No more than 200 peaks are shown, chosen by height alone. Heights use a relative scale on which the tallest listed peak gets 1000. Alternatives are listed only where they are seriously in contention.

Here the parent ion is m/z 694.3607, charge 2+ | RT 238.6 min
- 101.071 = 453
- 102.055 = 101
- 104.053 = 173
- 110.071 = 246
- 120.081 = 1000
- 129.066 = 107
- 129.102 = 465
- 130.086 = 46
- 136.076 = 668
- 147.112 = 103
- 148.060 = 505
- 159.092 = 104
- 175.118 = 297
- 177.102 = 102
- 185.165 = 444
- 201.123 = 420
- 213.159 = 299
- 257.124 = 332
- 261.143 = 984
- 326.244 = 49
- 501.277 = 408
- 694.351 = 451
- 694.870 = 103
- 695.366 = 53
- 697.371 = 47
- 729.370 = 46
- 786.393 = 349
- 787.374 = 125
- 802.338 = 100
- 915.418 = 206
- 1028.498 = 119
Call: GAQVEMDAILVIE [0.99]
Chemical formula: C60H102N14O21S
Intensity explained: 35%
Bond coverage: 7 of 12
Protein match: Aminoacrylate/iminopropionate hydrolase/deaminase (ridA, Q88C80)
Location: 114-126
Protein's organism: Pseudomonas putida
Measured neutral mass: 1386.707 Da
Residues whose order the peaks leave open: G1-A2, V4-A8
Labelled peaks: a2 (101.07); Imm-E (102.06); Imm-M (104.05); b2 (129.07); y1 (148.06); b3 (257.12); y2 (261.14); ILV internal (326.24); b8 (802.34); b9 (915.42); b10 (1028.50)

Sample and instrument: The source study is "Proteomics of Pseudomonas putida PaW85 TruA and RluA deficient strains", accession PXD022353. Material from Pseudomonas putida KT2440 was analysed. Experimental condition: strain: PaW85 (KT2440 isogenic); material: whole cells; genotype: wild type; medium: M9 glucose + casamino acids; time: mid-log phase. The proteins were cleaved with trypsin. Acquisition was done on LTQ Orbitrap XL.